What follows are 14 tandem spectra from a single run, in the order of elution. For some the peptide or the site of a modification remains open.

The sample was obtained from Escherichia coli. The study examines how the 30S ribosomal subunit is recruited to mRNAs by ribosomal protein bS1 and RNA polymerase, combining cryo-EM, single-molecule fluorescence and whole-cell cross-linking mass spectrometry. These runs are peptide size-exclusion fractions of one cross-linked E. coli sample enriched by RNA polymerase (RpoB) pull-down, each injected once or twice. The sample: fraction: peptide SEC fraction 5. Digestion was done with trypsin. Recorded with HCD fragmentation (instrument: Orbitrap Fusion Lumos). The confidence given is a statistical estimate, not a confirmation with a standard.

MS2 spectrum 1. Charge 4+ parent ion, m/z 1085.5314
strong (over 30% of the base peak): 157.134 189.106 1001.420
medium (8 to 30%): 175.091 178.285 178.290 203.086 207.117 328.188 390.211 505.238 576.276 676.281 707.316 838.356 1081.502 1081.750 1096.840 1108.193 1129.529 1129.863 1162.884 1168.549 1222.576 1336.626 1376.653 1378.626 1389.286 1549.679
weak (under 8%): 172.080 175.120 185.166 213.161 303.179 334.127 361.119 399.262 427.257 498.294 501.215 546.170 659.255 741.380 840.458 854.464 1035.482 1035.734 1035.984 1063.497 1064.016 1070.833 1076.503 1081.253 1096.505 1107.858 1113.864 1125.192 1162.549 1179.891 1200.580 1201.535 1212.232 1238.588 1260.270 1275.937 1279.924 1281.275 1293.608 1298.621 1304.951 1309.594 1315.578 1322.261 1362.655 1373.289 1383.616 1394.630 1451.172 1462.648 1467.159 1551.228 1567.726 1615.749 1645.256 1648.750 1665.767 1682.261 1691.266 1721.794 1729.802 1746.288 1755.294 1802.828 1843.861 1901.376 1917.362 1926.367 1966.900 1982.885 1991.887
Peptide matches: {"LVDVAQDLVVTEDDC(cam)GTHE(me)GIMM(ox)TPVIEGGDVKEPLRDR": "10%", "LVDVAQDLVVTEDDC(cam)GTHE(me)GIM(ox)MTPVIEGGDVKEPLRDR": "10%", "LVDVAQDLVVTE(me)DDC(cam)GTHEGIM(ox)MTPVIEGGDVKEPLRDR": "10%"}
The site of the modification is ambiguous.
Ion assignments for the first candidate: 175.120 y1; 185.166 a2; 213.161 b2; 328.188 b3; 399.262 a4; 427.257 b4; 498.294 b5; 741.380 b7; 840.458 y15++; 854.464 b8; 1096.505 y29+++; 1096.840 y29+++ iso1; 1129.529 y30+++; 1129.863 y30+++ iso1; 1162.549 y31+++; 1162.884 y31+++ iso1; 1238.588 y33+++; 1281.275 y34+++; 1298.621 b36+++; 1304.951 y35+++; 1729.802 b16

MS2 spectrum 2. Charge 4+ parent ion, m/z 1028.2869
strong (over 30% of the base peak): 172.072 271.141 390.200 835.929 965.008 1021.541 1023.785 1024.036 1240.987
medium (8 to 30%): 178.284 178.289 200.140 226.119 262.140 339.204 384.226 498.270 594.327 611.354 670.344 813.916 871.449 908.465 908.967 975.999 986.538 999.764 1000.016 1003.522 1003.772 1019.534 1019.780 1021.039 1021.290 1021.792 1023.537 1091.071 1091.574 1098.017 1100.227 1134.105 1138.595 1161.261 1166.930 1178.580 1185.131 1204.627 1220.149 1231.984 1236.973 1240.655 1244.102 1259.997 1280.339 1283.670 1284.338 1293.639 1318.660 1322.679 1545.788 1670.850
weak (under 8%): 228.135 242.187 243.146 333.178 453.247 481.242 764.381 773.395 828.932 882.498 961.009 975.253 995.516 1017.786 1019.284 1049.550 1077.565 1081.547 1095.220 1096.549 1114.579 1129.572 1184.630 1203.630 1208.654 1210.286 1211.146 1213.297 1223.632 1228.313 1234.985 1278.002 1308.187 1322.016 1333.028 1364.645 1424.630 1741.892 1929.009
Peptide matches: {"GNVINLSLGFSHPVDHQLPAGITAEC(cam)PTQ(-nh3)TEIVLKGADK": "35%"}
Ion assignments: 172.072 b2; 200.140 IN-CO internal; 226.119 PAG internal; 228.135 IN internal; 242.187 LK internal; 243.146 a3; 262.140 y2; 271.141 b3; 333.178 y3; 339.204 QLP internal; 384.226 b4; 390.200 y4; 481.242 b5-NH3; 498.270 b5; 594.327 b6-NH3; 611.354 b6; 835.929 b16-NH3++; 908.465 b17++; 908.967 b17++ iso1; 965.008 b18++; 1003.522 y28+++; 1023.785 prec-H2O++++; 1024.036 prec-NH3++++; 1077.565 b21++; 1081.547 y30+++; 1134.105 b22++; 1184.630 b23++; 1185.131 b23++ iso1; 1203.630 y23-NH3++; 1211.146 b24-H2O++; 1220.149 b24++; 1240.987 b35+++; 1259.997 b36+++; 1283.670 b37+++; 1322.016 b38+++; 1670.850 b16-NH3; 1929.009 b18

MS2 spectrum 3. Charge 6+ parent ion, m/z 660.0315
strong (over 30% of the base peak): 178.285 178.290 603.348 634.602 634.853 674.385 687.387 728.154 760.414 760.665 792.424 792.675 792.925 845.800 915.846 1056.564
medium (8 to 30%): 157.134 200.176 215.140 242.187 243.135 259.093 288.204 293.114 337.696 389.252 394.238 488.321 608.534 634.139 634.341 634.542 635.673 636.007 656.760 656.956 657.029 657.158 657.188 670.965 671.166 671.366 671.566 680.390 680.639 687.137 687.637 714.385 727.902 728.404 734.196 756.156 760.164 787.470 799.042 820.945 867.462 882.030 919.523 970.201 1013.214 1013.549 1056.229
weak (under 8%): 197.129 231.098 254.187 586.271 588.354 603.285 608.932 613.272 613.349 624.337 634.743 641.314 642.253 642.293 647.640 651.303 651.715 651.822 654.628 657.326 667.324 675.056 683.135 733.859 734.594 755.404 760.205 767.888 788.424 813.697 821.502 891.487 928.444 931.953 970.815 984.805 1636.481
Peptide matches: {"RPLLHVETPPREVLEALANERNPLYEEIADVTIR via the M+2 peak": "70%"}
Ion assignments: 288.204 y2; 337.696 y6++; 389.252 y3; 394.238 y7++; 488.321 y4; 603.348 y5; 613.349 b16+++; 674.385 y6; 787.470 y7; 845.800 b22+++; 915.846 b24+++; 919.523 b16++; 970.201 b25+++; 1013.214 b26+++; 1013.549 b26+++ iso1; 1056.229 b27+++; 1056.564 b27+++ iso1

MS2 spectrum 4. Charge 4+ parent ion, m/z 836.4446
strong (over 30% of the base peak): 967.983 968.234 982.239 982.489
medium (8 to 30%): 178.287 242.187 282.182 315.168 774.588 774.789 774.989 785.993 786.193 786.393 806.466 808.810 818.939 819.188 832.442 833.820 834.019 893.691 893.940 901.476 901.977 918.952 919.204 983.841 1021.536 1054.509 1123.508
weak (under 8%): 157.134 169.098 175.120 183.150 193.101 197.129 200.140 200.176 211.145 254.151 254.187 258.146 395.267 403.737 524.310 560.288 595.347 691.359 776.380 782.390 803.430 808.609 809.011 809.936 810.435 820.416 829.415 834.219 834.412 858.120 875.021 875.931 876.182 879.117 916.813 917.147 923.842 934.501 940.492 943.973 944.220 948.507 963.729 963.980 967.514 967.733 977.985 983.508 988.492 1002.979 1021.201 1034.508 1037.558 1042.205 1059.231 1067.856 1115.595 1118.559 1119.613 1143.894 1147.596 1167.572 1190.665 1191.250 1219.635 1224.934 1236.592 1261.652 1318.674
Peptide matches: {"APILEALNDLGYE(me)KPSPIQAEC(cam)IPHLLNGR": "20%", "APILEALND(me)LGYEKPSPIQAEC(cam)IPHLLNGR": "15%"}
The site of the modification is ambiguous.
Ion assignments for the first candidate: 169.098 b2; 175.120 y1; 254.187 a3; 282.182 b3; 395.267 b4; 403.737 y7++; 524.310 b5; 595.347 b6; 806.466 y7; 879.117 y23+++; 901.476 y16++; 901.977 y16++ iso1; 916.813 y24+++; 917.147 y24+++ iso1; 940.492 y25+++; 983.508 y26+++; 983.841 y26+++ iso1; 1021.201 y27+++; 1021.536 y27+++ iso1; 1261.652 y11-H2O

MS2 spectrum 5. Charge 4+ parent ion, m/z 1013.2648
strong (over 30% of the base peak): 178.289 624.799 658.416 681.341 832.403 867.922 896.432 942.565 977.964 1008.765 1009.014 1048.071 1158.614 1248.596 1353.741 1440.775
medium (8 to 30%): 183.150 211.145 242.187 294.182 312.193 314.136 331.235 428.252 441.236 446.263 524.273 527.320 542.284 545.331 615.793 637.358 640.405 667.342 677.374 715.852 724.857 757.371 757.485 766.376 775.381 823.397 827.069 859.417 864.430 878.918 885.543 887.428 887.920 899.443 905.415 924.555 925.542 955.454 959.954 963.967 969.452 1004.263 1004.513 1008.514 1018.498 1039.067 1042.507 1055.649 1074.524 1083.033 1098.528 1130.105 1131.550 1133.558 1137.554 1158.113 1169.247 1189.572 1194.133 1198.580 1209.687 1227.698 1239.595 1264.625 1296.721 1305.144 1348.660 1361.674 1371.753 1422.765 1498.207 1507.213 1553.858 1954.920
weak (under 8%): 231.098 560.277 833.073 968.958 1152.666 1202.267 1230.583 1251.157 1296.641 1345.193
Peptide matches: not identified

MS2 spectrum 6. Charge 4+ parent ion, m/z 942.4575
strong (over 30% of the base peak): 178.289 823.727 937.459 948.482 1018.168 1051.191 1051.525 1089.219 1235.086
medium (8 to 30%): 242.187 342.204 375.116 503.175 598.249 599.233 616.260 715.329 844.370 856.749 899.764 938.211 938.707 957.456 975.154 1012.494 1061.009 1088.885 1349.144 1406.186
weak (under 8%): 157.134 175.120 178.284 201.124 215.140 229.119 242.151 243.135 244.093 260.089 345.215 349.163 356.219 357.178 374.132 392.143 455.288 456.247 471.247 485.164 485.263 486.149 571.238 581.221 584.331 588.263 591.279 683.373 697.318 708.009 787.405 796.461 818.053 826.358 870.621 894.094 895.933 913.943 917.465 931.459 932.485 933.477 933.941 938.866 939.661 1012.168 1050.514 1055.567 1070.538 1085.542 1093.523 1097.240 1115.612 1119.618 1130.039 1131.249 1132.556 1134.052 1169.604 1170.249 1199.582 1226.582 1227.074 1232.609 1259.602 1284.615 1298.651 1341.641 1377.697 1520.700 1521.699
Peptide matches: {"SGDDQLVEIIEVPNHPWFVAC(cam)QFHPE(me)FTSTPR": "80%"}
Ion assignments: 175.120 y1; 201.124 VE-CO internal; 215.140 EI-CO internal; 229.119 VE internal; 242.151 QL internal; 243.135 EI internal; 244.093 DQ internal; 260.089 b3; 342.204 LVE internal; 349.163 PNH internal; 356.219 EII internal; 357.178 DQL internal; 375.116 b4; 455.288 LVEI internal; 456.247 DQLV internal; 485.164 b5-H2O; 485.263 EIIE internal; 486.149 b5-NH3; 503.175 b5; 588.263 a6; 598.249 b6-H2O; 599.233 b6-NH3; 616.260 b6; 697.318 b7-H2O; 715.329 b7; 823.727 y20+++; 826.358 b8-H2O; 844.370 b8; 856.749 y21+++; 899.764 y22+++; 931.459 y8-NH3; 937.459 y23+++; 948.482 y8; 957.456 b9; 975.154 y24+++; 1018.168 y25+++; 1051.191 y26+++; 1051.525 y26+++ iso1; 1061.009 y17++; 1070.538 b10; 1085.542 y9; 1088.885 y27+++; 1089.219 y27+++ iso1; 1199.582 b11; 1226.582 y20-NH3++; 1227.074 y20-NH3++ iso1; 1232.609 y10; 1235.086 y20++; 1259.602 b22-NH3++; 1284.615 y21++; 1298.651 b12; 1341.641 b23++; 1349.144 y22++; 1377.697 b13-H2O; 1520.700 y12; 1521.699 y12 iso1

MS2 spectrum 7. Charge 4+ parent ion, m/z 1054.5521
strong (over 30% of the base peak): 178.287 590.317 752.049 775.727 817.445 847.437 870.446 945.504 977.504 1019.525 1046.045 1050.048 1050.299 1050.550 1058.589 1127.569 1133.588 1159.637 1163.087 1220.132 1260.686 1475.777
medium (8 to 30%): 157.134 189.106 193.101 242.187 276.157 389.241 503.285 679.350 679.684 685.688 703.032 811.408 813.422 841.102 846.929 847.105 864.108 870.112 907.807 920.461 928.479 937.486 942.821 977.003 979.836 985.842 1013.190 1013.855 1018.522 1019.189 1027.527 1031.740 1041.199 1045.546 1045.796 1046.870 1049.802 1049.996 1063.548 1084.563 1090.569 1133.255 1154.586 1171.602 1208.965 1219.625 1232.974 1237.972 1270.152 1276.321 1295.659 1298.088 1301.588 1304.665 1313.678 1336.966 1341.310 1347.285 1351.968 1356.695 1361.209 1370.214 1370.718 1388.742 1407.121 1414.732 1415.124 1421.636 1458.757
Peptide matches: {"RLSAC(cam)HNVLFTGHQAFLTAEALTSISQTTLQNLSNLEK via the M+1 peak": "98%"}
Modifications: carbamidomethylation on C5; Protein: D-lactate dehydrogenase (ldhA, P52643)
Ion assignments: 276.157 y2; 389.241 y3; 503.285 y4; 590.317 y5; 752.049 b20+++; 775.727 b21+++; 811.408 b14++; 813.422 b22+++; 817.445 y7; 846.929 b15++; 847.105 b23+++; 847.437 b23+++ iso1; 920.461 b16++; 928.479 y8-NH3; 942.821 b26+++; 945.504 y8; 977.003 b17++; 977.504 b17++ iso1; 1018.522 b18-H2O++; 1019.189 b28+++; 1019.525 b28+++ iso1; 1027.527 b18++; 1049.802 prec-H2O++++; 1050.048 prec-NH3++++; 1050.299 prec-NH3++++ iso1; 1050.550 prec-NH3++++ iso2; 1058.589 y9; 1090.569 b30+++; 1127.569 b20++; 1133.255 b31+++; 1133.588 b31+++ iso1; 1159.637 y10; 1163.087 b21++; 1208.965 b33+++; 1219.625 b22++; 1220.132 b22++ iso1; 1237.972 b34+++; 1260.686 y11; 1270.152 b23++; 1304.665 b24-H2O++; 1313.678 b24++; 1356.695 b12; 1370.214 b25++; 1370.718 b25++ iso1; 1388.742 y12; 1458.757 y13-NH3; 1475.777 y13

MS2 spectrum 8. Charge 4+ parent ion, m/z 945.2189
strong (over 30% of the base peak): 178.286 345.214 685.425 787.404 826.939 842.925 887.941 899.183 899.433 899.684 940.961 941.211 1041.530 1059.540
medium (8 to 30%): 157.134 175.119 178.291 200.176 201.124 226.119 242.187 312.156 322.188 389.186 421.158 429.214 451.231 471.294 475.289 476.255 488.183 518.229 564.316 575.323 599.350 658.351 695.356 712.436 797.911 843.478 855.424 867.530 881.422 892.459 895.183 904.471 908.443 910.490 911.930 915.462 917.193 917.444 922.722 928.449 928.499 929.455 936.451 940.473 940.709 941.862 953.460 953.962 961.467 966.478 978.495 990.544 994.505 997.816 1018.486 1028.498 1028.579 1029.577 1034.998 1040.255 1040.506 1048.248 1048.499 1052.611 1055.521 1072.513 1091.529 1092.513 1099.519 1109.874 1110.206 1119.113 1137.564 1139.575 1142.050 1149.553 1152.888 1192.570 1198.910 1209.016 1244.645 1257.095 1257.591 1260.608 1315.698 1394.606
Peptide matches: {"IAHELMADLE(me)KETVDFVDNYDGTEKIPDVMPTK": "85%"}
Modifications: methylation on E10; Error: +7.9 ppm; Protein: DNA gyrase subunit A (gyrA, P0AES4)
Ion assignments: 157.134 a2; 226.119 b4++; 312.156 PDV internal; 322.188 b3; 345.214 y3; 451.231 b4; 476.255 y4; 564.316 b5; 575.323 y5; 658.351 y12++; 695.356 b6; 787.404 y7; 797.911 b14++; 855.424 b15++; 881.422 b8; 899.183 y31++++; 899.433 y31++++ iso1; 899.684 y31++++ iso2; 911.930 y16++; 940.709 prec-H2O++++; 940.961 prec-NH3++++; 941.211 prec-NH3++++ iso1; 961.467 y17++; 966.478 y25+++; 978.495 b17++; 994.505 b9; 997.816 b26+++; 1028.498 y27+++; 1028.579 y9; 1029.577 y9 iso1; 1034.998 y18++; 1092.513 y19++; 1109.874 y29+++; 1110.206 y29+++ iso1; 1137.564 b10; 1142.050 y20++; 1152.888 y30+++; 1192.570 y21++; 1257.095 y22++; 1257.591 y22++ iso1; 1315.698 y12

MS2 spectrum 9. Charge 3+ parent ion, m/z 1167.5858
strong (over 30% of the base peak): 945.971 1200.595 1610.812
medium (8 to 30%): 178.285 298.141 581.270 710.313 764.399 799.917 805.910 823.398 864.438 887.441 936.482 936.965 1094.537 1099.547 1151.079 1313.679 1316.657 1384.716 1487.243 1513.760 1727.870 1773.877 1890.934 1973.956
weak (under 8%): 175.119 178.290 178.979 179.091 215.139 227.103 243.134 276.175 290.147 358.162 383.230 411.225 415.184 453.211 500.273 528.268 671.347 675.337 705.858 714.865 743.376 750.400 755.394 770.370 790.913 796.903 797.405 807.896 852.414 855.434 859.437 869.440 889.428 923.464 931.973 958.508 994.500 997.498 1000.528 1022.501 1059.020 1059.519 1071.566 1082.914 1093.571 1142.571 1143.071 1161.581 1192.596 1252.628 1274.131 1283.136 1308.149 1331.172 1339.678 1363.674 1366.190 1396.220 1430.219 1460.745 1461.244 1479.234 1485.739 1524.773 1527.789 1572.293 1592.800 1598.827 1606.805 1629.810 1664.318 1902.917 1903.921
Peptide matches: unassigned

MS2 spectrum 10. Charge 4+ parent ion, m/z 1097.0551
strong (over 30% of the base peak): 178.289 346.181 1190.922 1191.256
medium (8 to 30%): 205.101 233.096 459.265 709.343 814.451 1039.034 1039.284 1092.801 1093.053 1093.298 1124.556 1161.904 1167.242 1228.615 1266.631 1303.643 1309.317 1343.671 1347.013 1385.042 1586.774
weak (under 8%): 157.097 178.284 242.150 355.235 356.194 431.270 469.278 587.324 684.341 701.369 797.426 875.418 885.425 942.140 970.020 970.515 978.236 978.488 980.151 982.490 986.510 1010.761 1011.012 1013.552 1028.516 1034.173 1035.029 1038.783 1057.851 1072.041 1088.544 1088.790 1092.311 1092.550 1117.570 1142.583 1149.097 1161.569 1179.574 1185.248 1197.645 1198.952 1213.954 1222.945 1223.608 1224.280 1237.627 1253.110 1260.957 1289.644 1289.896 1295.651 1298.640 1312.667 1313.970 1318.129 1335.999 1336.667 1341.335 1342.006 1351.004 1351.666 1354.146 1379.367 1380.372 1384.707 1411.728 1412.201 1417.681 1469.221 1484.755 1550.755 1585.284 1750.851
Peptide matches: {"NVITRVIGEQQMKELGMHSYLAVGQGSQNESLM(ox)SVIEYK via the M+2 peak": "25%", "NVITRVIGEQQM(ox)KELGMHSYLAVGQGSQNESLMSVIEYK via the M+2 peak": "5%", "N(deam)VITRVIGEQQMKELGMHSYLAVGQGSQNESLM(ox)SVIEYK via the M+1 peak": "5%", "NVITRVIGEQQMKELGM(ox)HSYLAVGQGSQNESLMSVIEYK via the M+2 peak": "5%"}
Ion assignments for the first candidate: 885.425 y7; 978.488 y18++; 1035.029 y19++; 1092.311 prec-NH3++++; 1149.097 b20-H2O++; 1228.615 y22++; 1411.728 b26-H2O++; 1412.201 b26-NH3++; 1585.284 b29++

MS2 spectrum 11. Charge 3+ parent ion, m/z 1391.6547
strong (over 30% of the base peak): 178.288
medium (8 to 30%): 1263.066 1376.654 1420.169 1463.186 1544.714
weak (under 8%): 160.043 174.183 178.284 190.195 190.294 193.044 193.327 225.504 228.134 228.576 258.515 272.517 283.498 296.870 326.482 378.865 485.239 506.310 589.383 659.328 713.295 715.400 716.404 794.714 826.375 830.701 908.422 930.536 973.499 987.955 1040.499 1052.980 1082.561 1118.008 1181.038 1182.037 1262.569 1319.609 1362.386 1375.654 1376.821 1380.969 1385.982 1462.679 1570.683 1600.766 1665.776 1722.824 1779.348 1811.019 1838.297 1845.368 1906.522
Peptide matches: {"LNEQMNLELYSSLLYQQ(deam)MSAWC(cam)SYHTFEGAAAFLR": "40%", "LNEQMNLELYSSLLYQ(deam)QMSAWC(cam)SYHTFEGAAAFLR": "35%"}
The site of the modification is ambiguous.
Ion assignments for the first candidate: 228.134 b2; 485.239 b4; 506.310 y4; 713.295 b6-NH3; 826.375 b7-NH3; 908.422 y15++; 1052.980 y18++; 1082.561 y10; 1263.066 y21++; 1319.609 y22++; 1385.982 prec-NH3+++; 1463.186 y25++; 1544.714 y26++; 1665.776 y28++; 1779.348 y30++

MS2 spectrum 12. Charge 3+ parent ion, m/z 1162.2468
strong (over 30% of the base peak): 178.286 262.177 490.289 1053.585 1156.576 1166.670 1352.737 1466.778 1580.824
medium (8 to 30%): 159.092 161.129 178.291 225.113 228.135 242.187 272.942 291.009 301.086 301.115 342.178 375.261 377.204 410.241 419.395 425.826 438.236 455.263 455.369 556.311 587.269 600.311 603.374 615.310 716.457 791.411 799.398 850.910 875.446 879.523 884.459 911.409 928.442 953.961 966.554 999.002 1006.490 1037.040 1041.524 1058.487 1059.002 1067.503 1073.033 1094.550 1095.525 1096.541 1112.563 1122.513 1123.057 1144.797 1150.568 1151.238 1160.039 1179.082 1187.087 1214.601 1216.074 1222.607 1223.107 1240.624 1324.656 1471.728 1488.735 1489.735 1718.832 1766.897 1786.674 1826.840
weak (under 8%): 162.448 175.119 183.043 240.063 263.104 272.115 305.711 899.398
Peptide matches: no reliable match

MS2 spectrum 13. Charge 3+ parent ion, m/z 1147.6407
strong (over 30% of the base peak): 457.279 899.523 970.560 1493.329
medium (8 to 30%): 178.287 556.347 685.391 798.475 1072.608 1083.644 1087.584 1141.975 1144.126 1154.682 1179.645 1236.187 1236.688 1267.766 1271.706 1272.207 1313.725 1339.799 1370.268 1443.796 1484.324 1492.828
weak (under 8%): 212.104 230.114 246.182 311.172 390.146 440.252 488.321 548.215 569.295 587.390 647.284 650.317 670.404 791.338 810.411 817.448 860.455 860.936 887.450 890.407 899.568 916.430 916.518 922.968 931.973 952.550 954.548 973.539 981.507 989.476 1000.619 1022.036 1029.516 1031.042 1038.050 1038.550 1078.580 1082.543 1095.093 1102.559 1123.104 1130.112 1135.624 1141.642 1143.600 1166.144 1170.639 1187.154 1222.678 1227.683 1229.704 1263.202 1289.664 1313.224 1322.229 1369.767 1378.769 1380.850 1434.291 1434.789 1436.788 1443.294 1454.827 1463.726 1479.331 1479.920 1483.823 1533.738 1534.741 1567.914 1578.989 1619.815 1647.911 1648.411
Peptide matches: none found

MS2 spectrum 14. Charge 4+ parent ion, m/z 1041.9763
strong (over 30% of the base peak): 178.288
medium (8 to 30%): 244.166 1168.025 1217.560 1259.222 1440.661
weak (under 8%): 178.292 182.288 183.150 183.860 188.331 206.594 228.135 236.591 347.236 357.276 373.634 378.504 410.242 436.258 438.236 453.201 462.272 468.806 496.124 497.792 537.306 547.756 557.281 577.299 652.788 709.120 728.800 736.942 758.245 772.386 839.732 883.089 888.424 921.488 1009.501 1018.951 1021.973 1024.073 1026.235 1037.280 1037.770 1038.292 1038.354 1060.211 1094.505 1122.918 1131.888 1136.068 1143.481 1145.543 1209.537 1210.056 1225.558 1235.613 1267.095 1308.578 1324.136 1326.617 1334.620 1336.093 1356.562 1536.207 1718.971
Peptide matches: {"TYLNGDHVTHPDFM(diox)LYDALDVVLYMDPM(ox)C(cam)LDAFPK": "30%"}
Ion assignments: 244.166 y2; 462.272 y4; 547.756 y9++; 577.299 y5; 1094.505 y9; 1209.537 y10; 1217.560 b11-H2O; 1225.558 b21++; 1334.620 y22++; 1536.207 b26++